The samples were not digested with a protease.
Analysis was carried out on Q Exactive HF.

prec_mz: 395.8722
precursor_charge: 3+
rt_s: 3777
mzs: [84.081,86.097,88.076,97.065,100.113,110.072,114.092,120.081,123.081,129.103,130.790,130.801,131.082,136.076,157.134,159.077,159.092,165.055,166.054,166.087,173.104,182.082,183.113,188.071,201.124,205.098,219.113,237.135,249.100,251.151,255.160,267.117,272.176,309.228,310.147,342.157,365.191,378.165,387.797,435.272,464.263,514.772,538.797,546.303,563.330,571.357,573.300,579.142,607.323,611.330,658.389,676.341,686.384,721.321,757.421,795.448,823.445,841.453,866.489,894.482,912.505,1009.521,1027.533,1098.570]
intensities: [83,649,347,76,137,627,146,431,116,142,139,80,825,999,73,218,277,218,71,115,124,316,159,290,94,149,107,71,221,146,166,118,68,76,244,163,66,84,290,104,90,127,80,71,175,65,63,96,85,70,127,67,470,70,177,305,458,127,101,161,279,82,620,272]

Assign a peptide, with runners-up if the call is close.
SADSTRLLHW [secure, 99%]

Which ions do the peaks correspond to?
86.097 [imm(L/I)], 110.072 [imm(H)], 131.082 [a2], 159.077 [b2], 159.092 [imm(W)], 205.098 [y1], 342.157 [y2], 912.505 [y7], 1009.521 [y8-H2O], 1027.533 [y8], 1098.570 [y9]